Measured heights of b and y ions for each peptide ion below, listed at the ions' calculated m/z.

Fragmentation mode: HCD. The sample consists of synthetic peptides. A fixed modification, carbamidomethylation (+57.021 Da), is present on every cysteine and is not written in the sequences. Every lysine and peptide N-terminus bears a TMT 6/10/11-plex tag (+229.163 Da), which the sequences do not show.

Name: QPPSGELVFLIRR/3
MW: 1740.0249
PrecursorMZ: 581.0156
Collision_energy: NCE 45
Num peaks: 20
120.081 380 immonium F
175.119 849 y1
352.732 40 y5²⁺
358.229 999 b1
402.266 40 y6²⁺
444.304 40 y3
455.282 100 b2
458.808 30 y7²⁺
557.388 40 y4
595.356 30 y10²⁺
639.366 70 b4
643.883 140 y11²⁺
692.409 80 y12²⁺
696.388 190 b5
704.457 100 y5
803.525 50 y6
825.430 340 b6
938.514 70 b7
1037.583 20 b8
1286.758 40 y11

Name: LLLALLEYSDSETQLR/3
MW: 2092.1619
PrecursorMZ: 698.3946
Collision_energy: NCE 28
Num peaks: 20
175.119 150 y1
288.203 80 y2
343.254 50 b1
416.262 70 y3
456.338 30 b2
517.309 170 y4
549.757 50 y9²⁺
569.422 120 b3
640.460 639 b4
646.352 130 y5
733.384 290 y6
753.544 999 b5
848.411 380 y7
866.628 280 b6
935.443 679 y8
995.670 490 b7
1098.506 480 y9
1158.734 40 b8
1227.549 220 y10
1340.633 70 y11

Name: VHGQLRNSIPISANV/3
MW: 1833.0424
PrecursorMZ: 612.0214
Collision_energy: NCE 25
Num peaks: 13
118.086 20 y1
232.129 230 y2
303.166 40 y3
329.239 20 b1
390.198 40 y4
561.323 50 b8²⁺
600.335 130 y6
617.865 999 b9²⁺
666.391 40 b10²⁺
722.933 440 b11²⁺
766.449 210 b12²⁺
801.968 320 b13²⁺
858.989 120 b14²⁺

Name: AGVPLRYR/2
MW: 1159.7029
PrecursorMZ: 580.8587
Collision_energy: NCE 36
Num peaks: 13
175.119 739 y1
301.207 290 b1
338.182 200 y2
352.714 50 y5²⁺
358.229 380 b2
402.248 40 y6²⁺
412.271 390 b6²⁺
457.297 999 b3
493.803 110 b7²⁺
667.434 220 b5
704.420 539 y5
823.535 110 b6
860.510 200 y7

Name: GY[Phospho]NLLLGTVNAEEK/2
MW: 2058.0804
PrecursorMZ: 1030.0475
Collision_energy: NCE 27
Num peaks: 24
287.192 60 b1
376.276 689 y1
505.318 400 y2
530.221 100 b2
634.361 190 y3
644.264 120 b3
705.398 180 y4
757.348 360 b4
819.441 450 y5
870.432 639 b5
918.509 220 y6
983.516 839 b6
1019.557 220 y7
1040.538 180 b7
1076.578 999 y8
1141.586 60 b8
1189.663 539 y9
1240.654 70 b9
1302.747 240 y10
1354.697 110 b10
1425.734 90 b11
1529.874 60 y12
1554.777 130 b12
1683.819 150 b13

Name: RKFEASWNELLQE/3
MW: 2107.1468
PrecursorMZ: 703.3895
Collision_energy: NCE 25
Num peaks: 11
148.060 120 y1
276.119 457 y2
389.203 144 y3
502.287 24 y4
510.324 24 b4²⁺
682.398 36 b7²⁺
739.419 60 b8²⁺
803.941 337 b9²⁺
860.483 794 b10²⁺
917.025 999 b11²⁺
981.054 120 b12²⁺

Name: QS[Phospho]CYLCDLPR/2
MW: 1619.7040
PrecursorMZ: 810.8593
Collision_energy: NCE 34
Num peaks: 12
175.119 250 y1
272.172 300 y2
358.229 260 b1
385.256 999 y3
500.283 50 y4
660.313 70 y5
773.397 70 y6
848.321 60 b4
936.461 60 y7
961.405 40 b5
1096.491 130 y8
1236.463 60 b7

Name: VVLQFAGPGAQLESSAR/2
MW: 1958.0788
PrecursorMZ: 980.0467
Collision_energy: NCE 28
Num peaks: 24
175.119 190 y1
329.239 989 b1
333.188 40 y3
420.220 340 y4
428.307 919 b2
541.391 819 b3
549.263 100 y5
662.347 80 y6
669.450 919 b4
790.405 60 y7
816.518 669 b5
861.442 50 y8
887.555 919 b6
944.577 589 b7
1015.517 559 y10
1072.538 999 y11
1143.575 609 y12
1169.688 80 b10
1290.644 619 y13
1297.747 90 b11
1418.702 390 y14
1531.786 350 y15
1539.873 120 b13
1630.855 260 y16

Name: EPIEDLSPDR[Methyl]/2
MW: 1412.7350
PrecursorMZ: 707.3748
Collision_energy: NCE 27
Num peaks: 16
189.135 659 y1
359.213 999 b1
401.214 50 y3
456.266 20 b2
488.246 50 y4
528.272 50 y9²⁺
569.350 40 b3
601.330 809 y5
716.357 100 y6
813.419 619 b5
845.400 30 y7
926.503 60 b6
958.484 20 y8
1013.535 140 b7
1055.537 529 y9
1225.615 270 b9

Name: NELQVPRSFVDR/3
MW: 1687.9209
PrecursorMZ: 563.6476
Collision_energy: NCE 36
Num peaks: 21
175.119 999 y1
290.146 24 y2
344.213 85 b1
389.214 24 y3
438.738 85 y7²⁺
473.256 439 b2
488.272 37 y8²⁺
533.814 73 b7²⁺
536.283 49 y4
552.301 37 y9²⁺
577.330 37 b8²⁺
586.340 366 b3
608.844 183 y10²⁺
623.315 146 y5
650.864 122 b9²⁺
673.365 61 y11²⁺
700.398 122 b10²⁺
714.398 512 b4
757.912 926 b11²⁺
813.467 171 b5
876.469 12 y7

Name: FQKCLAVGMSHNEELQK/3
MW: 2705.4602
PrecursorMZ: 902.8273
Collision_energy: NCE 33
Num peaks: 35
376.276 809 y1
377.239 190 b1
431.781 95 b3²⁺
504.334 571 y2
505.297 143 b2
511.797 428 b4²⁺
563.806 95 y7²⁺
568.339 619 b5²⁺
603.857 999 b6²⁺
617.418 571 y3
653.391 428 b7²⁺
681.902 809 b8²⁺
746.461 428 y4
747.422 333 b9²⁺
790.938 285 b10²⁺
859.468 190 b11²⁺
862.555 143 b3
875.504 380 y5
916.489 190 b12²⁺
981.010 143 b13²⁺
989.547 619 y6
1022.586 190 b4
1045.532 190 b14²⁺
1102.074 95 b15²⁺
1126.605 190 y7
1135.670 238 b5
1166.103 95 b16²⁺
1206.707 428 b6
1213.637 190 y8
1305.775 238 b7
1344.678 48 y9
1362.797 238 b8
1401.699 238 y10
1493.837 143 b9
1580.869 143 b10